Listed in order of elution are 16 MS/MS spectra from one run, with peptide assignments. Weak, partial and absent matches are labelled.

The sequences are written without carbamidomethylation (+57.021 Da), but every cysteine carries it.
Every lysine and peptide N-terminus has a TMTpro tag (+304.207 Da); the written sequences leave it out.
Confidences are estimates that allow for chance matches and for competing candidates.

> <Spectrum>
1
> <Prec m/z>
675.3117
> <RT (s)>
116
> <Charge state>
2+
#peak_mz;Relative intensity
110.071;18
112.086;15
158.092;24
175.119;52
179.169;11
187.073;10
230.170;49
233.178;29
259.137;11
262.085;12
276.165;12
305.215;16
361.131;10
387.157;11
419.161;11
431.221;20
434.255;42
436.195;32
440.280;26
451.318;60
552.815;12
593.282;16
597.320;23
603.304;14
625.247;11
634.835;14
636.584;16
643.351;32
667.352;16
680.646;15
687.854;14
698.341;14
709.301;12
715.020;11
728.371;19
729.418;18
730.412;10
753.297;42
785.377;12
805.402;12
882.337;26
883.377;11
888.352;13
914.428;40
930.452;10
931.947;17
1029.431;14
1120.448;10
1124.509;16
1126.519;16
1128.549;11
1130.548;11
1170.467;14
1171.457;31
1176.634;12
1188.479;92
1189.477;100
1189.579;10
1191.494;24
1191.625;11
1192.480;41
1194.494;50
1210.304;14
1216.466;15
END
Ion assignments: 175.119 = y1, 276.165 = y2, 436.195 = y3, 753.297 = y6, 882.337 = y7, 597.320 = b2, 785.377 = b4, 914.428 = b5, 158.092 = y1-NH3, 259.137 = y2-NH3, 440.280 = a1, 112.086 = immonium R-NH3, 305.215 = cleaved tag
Leading candidate: YEMGECTR
Estimated probability: 99%
Formula: C49[13C]7H89N13[15N]2O19S2; Calculated mass: 1348.6076 Da; Intensity explained: 23%; Cleavages seen: 6 of 7

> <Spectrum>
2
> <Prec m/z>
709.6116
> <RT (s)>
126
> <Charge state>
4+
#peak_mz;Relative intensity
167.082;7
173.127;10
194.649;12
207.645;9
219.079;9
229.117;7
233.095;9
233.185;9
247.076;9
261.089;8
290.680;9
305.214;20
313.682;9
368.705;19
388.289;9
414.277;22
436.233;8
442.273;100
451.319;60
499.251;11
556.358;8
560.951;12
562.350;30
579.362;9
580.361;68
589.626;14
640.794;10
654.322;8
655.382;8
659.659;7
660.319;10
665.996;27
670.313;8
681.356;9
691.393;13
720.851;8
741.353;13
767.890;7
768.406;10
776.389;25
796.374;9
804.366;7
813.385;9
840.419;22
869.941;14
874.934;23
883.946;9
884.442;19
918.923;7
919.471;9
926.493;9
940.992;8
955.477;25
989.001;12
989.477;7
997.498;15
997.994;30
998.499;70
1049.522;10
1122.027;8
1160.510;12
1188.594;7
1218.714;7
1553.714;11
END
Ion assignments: 451.319 = y1, 580.361 = y2, 290.680 = y2²⁺, 955.477 = y5, 919.471 = y13²⁺, 442.273 = b1, 313.682 = b3²⁺, 997.498 = b6, 499.251 = b6²⁺, 776.389 = b11²⁺, 840.419 = b12²⁺, 883.946 = b13²⁺, 589.626 = b13³⁺, 997.994 = b15²⁺, 562.350 = y2-H2O, 691.393 = y3-H2O, 368.705 = b4-H2O²⁺, 767.890 = b11-NH3²⁺, 874.934 = b13-H2O²⁺, 989.001 = b15-H2O²⁺, 989.477 = b15-NH3²⁺, 414.277 = a1, 219.079 = int. DM-CO, 229.117 = int. LD, 233.095 = int. ME-CO, 247.076 = int. DM, 261.089 = int. ME, 305.214 = cleaved tag, 884.442 = b13²⁺ isotope, 998.499 = b15²⁺ isotope
Leading candidate: HPSQQDTRPAEQSLDMEEK with an M+1 precursor
Estimated probability: 99%
Formula: C106[13C]14H194N30[15N]4O42S; Calculated mass: 2833.4162 Da; Intensity explained: 68%; Cleavages seen: 10 of 18; Protein: Band 4.1-like protein 1 (EPB41L1, Q9H4G0)

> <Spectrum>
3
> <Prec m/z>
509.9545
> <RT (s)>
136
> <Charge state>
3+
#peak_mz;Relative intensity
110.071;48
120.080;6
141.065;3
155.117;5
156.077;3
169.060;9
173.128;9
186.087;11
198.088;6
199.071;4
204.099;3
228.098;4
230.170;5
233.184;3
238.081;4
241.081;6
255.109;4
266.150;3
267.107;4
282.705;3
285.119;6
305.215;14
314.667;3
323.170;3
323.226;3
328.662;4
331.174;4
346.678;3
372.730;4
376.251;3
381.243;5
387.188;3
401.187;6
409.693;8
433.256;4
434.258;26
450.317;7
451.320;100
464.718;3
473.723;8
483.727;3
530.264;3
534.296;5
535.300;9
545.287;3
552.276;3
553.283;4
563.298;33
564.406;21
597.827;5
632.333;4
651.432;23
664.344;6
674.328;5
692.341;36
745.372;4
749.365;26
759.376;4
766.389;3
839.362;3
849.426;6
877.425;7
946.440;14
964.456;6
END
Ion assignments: 451.320 = y1, 564.406 = y2, 282.705 = y2²⁺, 651.432 = y3, 434.258 = b1, 563.298 = b2, 692.341 = b3, 749.365 = b4, 877.425 = b5, 964.456 = b6, 381.243 = y4-H2O²⁺, 545.287 = b2-H2O, 674.328 = b3-H2O, 946.440 = b6-H2O, 535.300 = a2, 664.344 = a3, 849.426 = a5, 186.087 = int. GQ, 305.215 = cleaved tag
Leading candidate: EEEGQSLK
Estimated probability: 99%
Formula: C53[13C]14H112N12[15N]4O23; Calculated mass: 1526.8437 Da; Intensity explained: 60%; Cleavages seen: 7 of 7; Protein: Glial fibrillary acidic protein (GFAP, P14136)

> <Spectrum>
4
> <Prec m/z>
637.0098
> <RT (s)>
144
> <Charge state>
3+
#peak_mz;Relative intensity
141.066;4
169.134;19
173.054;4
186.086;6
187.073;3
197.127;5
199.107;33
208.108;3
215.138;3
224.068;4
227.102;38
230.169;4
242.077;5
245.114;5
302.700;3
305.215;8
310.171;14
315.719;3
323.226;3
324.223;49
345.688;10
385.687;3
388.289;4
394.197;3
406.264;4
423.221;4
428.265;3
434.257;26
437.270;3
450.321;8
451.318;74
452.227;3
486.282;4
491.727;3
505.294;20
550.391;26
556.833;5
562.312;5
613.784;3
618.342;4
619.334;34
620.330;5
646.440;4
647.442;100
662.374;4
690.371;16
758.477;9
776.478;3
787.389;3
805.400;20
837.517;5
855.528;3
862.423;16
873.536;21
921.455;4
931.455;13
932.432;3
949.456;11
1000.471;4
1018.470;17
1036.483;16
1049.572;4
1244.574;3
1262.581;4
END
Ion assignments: 451.318 = y1, 550.391 = y2, 647.442 = y3, 324.223 = y3²⁺, 776.478 = y4, 873.536 = y5, 437.270 = y5²⁺, 434.257 = b1, 505.294 = b2, 619.334 = b3, 690.371 = b4, 805.400 = b5, 862.423 = b6, 949.456 = b7, 1036.483 = b8, 1262.581 = b10, 758.477 = y4-H2O, 855.528 = y5-H2O, 428.265 = y5-H2O²⁺, 787.389 = b5-H2O, 931.455 = b7-H2O, 932.432 = b7-NH3, 1018.470 = b8-H2O, 1244.574 = b10-H2O, 406.264 = a1, 921.455 = a7, 169.134 = int. PV-CO, 173.054 = int. N(deam)G, 186.086 = int. AN, 187.073 = int. AN(deam), 197.127 = int. PV, 199.107 = int. PE-CO, 227.102 = int. PE, 423.221 = int. PEPV, 305.215 = cleaved tag
Leading candidate: EANAN(deam)GSSPEPVK
Estimated probability: 99%
Formula: C69[13C]14H135N17[15N]4O29; Calculated mass: 1908.0086 Da; Intensity explained: 83%; Cleavages seen: 12 of 12; Protein: MAP7 domain-containing protein 1 (MAP7D1, Q3KQU3)

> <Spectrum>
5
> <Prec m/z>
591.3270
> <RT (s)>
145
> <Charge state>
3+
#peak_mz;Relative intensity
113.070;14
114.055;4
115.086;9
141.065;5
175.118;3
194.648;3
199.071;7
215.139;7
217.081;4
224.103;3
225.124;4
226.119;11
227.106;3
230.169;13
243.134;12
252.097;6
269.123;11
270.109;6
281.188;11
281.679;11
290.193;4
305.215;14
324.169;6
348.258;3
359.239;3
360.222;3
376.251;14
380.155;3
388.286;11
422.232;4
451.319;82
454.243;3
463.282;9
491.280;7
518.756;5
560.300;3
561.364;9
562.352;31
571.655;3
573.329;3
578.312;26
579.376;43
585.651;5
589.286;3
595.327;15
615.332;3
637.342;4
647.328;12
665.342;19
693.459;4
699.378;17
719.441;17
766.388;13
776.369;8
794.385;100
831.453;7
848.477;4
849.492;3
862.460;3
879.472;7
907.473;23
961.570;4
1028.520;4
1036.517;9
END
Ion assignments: 451.319 = y1, 376.251 = b1, 463.282 = b2, 578.312 = b3, 665.342 = b4, 794.385 = b5, 907.473 = b6, 1036.517 = b7, 562.352 = y2-H2O, 719.441 = y3-NH3, 360.222 = y3-NH3²⁺, 848.477 = y4-NH3, 961.570 = y5-NH3, 560.300 = b3-H2O, 647.328 = b4-H2O, 776.369 = b5-H2O, 348.258 = a1, 766.388 = a5, 879.472 = a6, 585.651 = prec-NH3³⁺, 199.071 = int. SE-H2O, 215.139 = int. EL-CO, 217.081 = int. SE, 225.124 = int. EL-H2O, 243.134 = int. EL, 305.215 = cleaved tag
Leading candidate: ASDSELERQ(deam)K
Estimated probability: 80%
Alternative assignments: ASDSELERQK with an M+1 precursor (confidence 10%)
Protein: Plectin (PLEC, Q15149)

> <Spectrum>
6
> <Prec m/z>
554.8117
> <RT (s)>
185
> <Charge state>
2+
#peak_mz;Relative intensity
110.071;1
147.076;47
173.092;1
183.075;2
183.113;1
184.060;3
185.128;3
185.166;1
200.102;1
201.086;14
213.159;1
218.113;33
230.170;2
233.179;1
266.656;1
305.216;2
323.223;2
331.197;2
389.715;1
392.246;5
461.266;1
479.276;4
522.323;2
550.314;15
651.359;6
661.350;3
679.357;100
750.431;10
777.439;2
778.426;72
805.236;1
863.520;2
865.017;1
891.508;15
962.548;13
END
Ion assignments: 147.076 = y1, 218.113 = y2, 331.197 = y3, 392.246 = b1, 479.276 = b2, 550.314 = b3, 679.357 = b4, 778.426 = b5, 891.508 = b6, 962.548 = b7, 200.102 = y2-H2O, 201.086 = y2-NH3, 461.266 = b2-H2O, 661.350 = b4-H2O, 522.323 = a3, 651.359 = a4, 750.431 = a5, 863.520 = a6, 185.128 = int. IA, 185.166 = int. VI-CO, 213.159 = int. VI, 305.216 = cleaved tag
Leading candidate: SSAEVIAQ
Estimated probability: 99%
Formula: C41[13C]7H82N10[15N]2O17; Calculated mass: 1107.6096 Da; Intensity explained: 95%; Cleavages seen: 7 of 7; Protein: Dihydropyrimidinase-related protein 2 (DPYSL2, Q16555)

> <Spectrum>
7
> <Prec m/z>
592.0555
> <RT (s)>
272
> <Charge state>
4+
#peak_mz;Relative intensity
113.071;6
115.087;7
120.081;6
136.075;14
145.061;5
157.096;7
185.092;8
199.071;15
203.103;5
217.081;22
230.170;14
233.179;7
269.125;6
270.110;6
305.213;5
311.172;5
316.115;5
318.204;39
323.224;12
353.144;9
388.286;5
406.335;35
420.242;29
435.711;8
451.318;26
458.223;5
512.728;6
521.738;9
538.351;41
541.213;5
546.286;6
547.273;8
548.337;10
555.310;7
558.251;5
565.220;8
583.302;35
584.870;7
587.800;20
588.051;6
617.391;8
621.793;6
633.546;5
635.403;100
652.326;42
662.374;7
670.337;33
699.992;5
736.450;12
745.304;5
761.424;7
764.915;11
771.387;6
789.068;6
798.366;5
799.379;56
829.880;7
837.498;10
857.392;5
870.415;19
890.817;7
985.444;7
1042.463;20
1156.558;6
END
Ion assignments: 451.318 = y1, 538.351 = y2, 635.403 = y3, 318.204 = y3²⁺, 736.450 = y4, 837.498 = y5, 420.242 = b1, 583.302 = b2, 670.337 = b3, 799.379 = b4, 870.415 = b5, 985.444 = b6, 1042.463 = b7, 617.391 = y3-H2O, 652.326 = b3-H2O, 555.310 = a2, 771.387 = a4, 157.096 = int. PS-CO, 185.092 = int. PS, 199.071 = int. SE-H2O, 203.103 = int. TT, 217.081 = int. SE, 316.115 = int. EAD, 136.075 = immonium Y, 305.213 = cleaved tag
Leading candidate: DYSEADGLSERTTPSK with an M+1 precursor
Estimated probability: 90%
Formula: C88[13C]14H164N22[15N]4O37; Calculated mass: 2363.2102 Da; Intensity explained: 65%; Cleavages seen: 12 of 15; Protein: Band 4.1-like protein 1 (EPB41L1, Q9H4G0)

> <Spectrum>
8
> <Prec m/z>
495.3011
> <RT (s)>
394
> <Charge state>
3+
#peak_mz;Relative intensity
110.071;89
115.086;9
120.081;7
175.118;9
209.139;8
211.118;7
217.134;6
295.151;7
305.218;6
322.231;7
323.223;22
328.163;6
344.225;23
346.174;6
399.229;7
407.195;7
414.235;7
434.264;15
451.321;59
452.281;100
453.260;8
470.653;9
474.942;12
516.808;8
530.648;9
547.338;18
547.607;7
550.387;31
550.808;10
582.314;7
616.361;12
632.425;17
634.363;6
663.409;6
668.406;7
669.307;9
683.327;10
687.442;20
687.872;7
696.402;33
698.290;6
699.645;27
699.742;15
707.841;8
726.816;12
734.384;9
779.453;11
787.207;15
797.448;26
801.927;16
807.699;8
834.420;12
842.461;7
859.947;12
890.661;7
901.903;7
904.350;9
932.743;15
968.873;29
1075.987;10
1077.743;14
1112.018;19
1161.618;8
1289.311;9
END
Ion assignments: 451.321 = y1, 550.387 = y2, 687.442 = y3, 344.225 = y3²⁺, 516.808 = y6²⁺, 452.281 = b1, 696.402 = b3, 797.448 = b4, 668.406 = a3, 328.163 = int. PFT-H2O, 346.174 = int. PFT, 110.071 = immonium H, 120.081 = immonium F
Leading candidate: FPFTHVK
Estimated probability: 95%
Formula: C60[13C]14H112N12[15N]4O15; Calculated mass: 1482.8844 Da; Intensity explained: 43%; Cleavages seen: 5 of 6; Protein: Crk-like protein (CRKL, P46109)

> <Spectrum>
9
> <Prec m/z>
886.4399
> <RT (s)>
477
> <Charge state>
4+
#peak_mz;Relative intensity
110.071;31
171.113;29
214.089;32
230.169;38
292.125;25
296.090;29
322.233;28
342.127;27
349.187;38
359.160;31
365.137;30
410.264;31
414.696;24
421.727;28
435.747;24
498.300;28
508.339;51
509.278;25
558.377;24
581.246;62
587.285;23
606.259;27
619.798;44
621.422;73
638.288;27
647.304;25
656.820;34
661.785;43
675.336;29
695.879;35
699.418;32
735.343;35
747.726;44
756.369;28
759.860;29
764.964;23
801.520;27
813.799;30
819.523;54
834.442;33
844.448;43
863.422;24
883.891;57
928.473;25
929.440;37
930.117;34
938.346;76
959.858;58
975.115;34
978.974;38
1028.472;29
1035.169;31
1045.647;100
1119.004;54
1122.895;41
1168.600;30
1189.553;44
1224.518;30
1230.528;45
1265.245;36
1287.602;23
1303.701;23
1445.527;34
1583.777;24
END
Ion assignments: 508.339 = y2, 621.422 = y3, 819.523 = y5, 410.264 = y5²⁺, 735.343 = b4, 1224.518 = b9
Leading candidate: EEGDASEDSPLSSASSQAVTPDEQPTLGK with an M+2 precursor
Estimated probability: 60%
Alternative assignments: something else (confidence 40%)

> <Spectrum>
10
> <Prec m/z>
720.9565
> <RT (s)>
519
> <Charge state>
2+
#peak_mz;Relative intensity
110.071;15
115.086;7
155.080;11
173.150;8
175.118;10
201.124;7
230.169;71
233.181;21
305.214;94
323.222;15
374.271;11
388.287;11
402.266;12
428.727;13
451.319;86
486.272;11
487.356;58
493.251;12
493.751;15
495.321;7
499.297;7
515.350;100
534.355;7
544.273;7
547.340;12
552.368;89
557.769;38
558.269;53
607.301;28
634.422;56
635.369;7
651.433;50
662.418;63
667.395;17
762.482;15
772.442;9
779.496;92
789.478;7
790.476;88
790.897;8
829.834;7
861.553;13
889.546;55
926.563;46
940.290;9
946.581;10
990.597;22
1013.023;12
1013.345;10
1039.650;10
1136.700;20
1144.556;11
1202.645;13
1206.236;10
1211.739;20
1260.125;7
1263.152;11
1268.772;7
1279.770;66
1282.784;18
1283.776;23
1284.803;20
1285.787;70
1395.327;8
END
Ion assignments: 451.319 = y1, 552.368 = y2, 651.433 = y3, 779.496 = y5, 926.563 = y6, 1039.650 = y7, 402.266 = b1, 515.350 = b2, 662.418 = b3, 790.476 = b5, 889.546 = b6, 990.597 = b7, 534.355 = y2-H2O, 374.271 = a1, 487.356 = a2, 634.422 = a3, 762.482 = a5, 861.553 = a6, 201.124 = int. VT, 305.214 = cleaved tag
Leading candidate: PLFGAVTK
Estimated probability: 98%
Formula: C56[13C]14H115N11[15N]4O16; Calculated mass: 1439.8997 Da; Intensity explained: 56%; Cleavages seen: 6 of 7; Protein: Fibrillin-1 (FBN1, P35555)

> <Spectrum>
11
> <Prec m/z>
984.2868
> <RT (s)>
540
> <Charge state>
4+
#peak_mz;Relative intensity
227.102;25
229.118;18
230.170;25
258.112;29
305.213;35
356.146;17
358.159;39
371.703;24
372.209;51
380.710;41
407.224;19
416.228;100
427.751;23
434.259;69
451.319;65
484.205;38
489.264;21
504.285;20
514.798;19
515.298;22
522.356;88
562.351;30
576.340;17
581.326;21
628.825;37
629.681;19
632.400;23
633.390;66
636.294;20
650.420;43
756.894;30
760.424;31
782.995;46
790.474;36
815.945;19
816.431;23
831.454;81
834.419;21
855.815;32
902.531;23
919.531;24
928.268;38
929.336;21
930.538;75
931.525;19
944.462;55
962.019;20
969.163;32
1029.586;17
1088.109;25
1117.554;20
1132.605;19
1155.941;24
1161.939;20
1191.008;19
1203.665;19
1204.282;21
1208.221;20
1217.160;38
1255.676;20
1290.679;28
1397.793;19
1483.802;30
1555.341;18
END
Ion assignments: 451.319 = y1, 522.356 = y2, 650.420 = y3, 1290.679 = y8, 434.259 = b1, 760.424 = b4, 831.454 = b5, 930.538 = b6, 1029.586 = b7, 1088.109 = b14²⁺, 1217.160 = b16²⁺, 633.390 = y3-NH3, 1483.802 = y10-NH3, 902.531 = a6, 356.146 = int. EEP, 358.159 = int. VEE, 305.213 = cleaved tag
Leading candidate: EPTQAVVEEQVLDKEEPLPEEQ(deam)RQAK with an M+1 precursor
Estimated probability: 50%
Alternative assignments: EPTQAVVEEQVLDKEEPLPEEQRQ(deam)AK with an M+1 precursor (confidence 35%); something else (confidence 15%)
Protein: Band 4.1-like protein 2 (EPB41L2, O43491)

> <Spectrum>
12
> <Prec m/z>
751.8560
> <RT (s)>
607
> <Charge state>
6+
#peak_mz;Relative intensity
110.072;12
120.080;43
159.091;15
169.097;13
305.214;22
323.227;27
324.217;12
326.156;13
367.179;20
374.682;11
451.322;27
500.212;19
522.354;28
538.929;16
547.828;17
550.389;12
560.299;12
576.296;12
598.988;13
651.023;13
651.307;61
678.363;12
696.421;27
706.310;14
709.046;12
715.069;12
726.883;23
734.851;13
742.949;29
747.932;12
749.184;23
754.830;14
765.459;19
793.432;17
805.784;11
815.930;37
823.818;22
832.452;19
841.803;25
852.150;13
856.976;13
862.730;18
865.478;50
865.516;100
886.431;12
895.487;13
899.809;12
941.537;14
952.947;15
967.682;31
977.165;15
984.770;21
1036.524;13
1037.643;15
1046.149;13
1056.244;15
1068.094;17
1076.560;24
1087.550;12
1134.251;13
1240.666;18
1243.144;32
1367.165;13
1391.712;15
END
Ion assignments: 451.322 = y1, 522.354 = y2, 696.421 = y4, 651.307 = b3, 110.072 = immonium H, 120.080 = immonium F, 159.091 = immonium W, 305.214 = cleaved tag
Leading candidate: ADCPPGN(deam)PAPTSNHGPDATEAEEDFVDPWTVQTSSAK with an M+1 precursor
Estimated probability: 25%
Alternative assignments: ADCPPGNPAPTSN(deam)HGPDATEAEEDFVDPWTVQTSSAK with an M+1 precursor (confidence 25%); something else (confidence 50%)

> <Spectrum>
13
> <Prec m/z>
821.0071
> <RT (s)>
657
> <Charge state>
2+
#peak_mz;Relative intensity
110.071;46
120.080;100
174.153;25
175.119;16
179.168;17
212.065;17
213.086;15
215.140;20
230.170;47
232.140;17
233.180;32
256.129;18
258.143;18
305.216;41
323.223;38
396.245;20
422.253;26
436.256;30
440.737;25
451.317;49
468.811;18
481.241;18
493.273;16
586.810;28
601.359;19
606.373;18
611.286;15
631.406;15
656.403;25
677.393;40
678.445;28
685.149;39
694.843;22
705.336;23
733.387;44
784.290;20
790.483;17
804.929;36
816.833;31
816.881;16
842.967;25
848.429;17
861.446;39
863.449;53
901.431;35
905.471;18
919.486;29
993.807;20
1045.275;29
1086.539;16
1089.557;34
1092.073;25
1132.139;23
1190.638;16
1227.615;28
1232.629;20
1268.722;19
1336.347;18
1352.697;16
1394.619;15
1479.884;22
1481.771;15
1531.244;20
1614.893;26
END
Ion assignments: 451.317 = y1, 678.445 = y3, 436.256 = b1, 493.273 = b2, 677.393 = b4, 790.483 = b5
Leading candidate: MGLALTALNK with an M+1 precursor
Estimated probability: 70%
Alternative assignments: something else (confidence 30%)

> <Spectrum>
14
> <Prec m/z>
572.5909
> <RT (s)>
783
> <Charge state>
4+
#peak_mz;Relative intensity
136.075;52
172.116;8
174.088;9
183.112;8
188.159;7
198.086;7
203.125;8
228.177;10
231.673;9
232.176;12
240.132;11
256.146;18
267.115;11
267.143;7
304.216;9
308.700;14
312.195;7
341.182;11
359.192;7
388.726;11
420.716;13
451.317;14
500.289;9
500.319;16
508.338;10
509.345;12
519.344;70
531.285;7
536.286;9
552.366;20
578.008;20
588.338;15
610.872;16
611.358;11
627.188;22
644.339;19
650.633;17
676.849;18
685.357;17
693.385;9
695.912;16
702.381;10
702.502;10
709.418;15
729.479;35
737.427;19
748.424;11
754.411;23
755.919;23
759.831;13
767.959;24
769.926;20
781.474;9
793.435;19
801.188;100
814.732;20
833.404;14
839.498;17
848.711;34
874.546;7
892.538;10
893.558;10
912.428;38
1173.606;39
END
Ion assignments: 451.317 = y1, 508.338 = y2, 709.418 = y4, 519.344 = b2, 729.479 = b4, 892.538 = b5, 769.926 = y12-H2O²⁺, 359.192 = int. TGLS, 702.381 = int. PLYNLT, 136.075 = immonium Y, 509.345 = y2 isotope
Leading candidate: TIPLYNLTGLSVSNGK with an M+2 precursor
Estimated probability: 90%
Formula: C91[13C]14H175N21[15N]4O30; Calculated mass: 2284.3288 Da; Intensity explained: 23%; Cleavages seen: 6 of 15; Protein: Unconventional myosin-Id (MYO1D, O94832)

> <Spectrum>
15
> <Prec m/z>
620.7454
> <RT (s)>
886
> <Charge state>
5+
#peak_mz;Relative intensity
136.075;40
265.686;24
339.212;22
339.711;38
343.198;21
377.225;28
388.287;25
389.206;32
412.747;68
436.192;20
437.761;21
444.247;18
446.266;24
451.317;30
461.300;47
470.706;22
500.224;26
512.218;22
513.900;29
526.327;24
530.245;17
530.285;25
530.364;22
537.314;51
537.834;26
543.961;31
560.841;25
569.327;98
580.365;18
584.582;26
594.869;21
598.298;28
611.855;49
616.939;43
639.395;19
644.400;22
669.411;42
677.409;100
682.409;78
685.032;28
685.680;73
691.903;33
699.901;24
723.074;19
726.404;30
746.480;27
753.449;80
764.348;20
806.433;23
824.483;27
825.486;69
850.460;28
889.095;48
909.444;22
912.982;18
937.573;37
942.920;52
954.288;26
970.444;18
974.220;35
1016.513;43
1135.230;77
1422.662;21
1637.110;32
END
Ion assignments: 580.365 = y2, 339.212 = y3²⁺, 569.327 = b2, 682.409 = b3, 753.449 = b4, 824.483 = b5, 937.573 = b6, 537.314 = y7-NH3²⁺, 616.939 = prec-NH3⁵⁺, 136.075 = immonium Y, 339.711 = y3²⁺ isotope, 825.486 = b5 isotope
Leading candidate: YTIAALLSPYSYSTTAVVTNPKE with an M+2 precursor
Estimated probability: 90%
Formula: C130[13C]14H227N27[15N]4O43; Calculated mass: 3096.6880 Da; Intensity explained: 27%; Cleavages seen: 7 of 22; Protein: Transthyretin (TTR, P02766)

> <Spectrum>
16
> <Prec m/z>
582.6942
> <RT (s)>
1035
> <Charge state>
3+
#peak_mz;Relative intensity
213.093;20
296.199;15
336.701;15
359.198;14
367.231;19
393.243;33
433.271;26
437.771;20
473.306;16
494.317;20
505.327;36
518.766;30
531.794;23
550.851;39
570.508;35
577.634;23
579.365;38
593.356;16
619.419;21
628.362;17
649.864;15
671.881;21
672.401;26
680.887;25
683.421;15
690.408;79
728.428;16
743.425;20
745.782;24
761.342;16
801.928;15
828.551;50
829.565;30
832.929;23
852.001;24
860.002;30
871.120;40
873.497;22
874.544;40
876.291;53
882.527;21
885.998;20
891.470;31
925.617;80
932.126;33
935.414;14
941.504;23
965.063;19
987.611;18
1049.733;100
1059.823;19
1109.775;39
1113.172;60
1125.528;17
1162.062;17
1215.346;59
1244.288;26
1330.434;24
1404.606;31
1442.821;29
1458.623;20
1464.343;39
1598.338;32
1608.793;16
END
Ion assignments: 433.271 = b2, 690.408 = b5, 874.544 = b7, 987.611 = b8, 359.198 = y4-H2O, 628.362 = y7-H2O, 672.401 = b5-H2O
Leading candidate: GALGSIALLGLVGTTV
Estimated probability: 85%
Alternative assignments: something else (confidence 15%)
Formula: C73[13C]7H141N17[15N]2O23; Calculated mass: 1745.0623 Da; Intensity explained: 12%; Cleavages seen: 4 of 15; Protein: Glutathione S-transferase 3, mitochondrial (MGST3, O14880)

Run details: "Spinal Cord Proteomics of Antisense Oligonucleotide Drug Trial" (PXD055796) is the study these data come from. The sample under study is from Homo sapiens. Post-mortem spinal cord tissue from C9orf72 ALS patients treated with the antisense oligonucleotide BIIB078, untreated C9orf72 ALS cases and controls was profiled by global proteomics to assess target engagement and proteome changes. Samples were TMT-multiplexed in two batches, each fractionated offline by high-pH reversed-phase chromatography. The proteins were cleaved with trypsin. Instrument: Orbitrap Astral (fragmentation by HCD).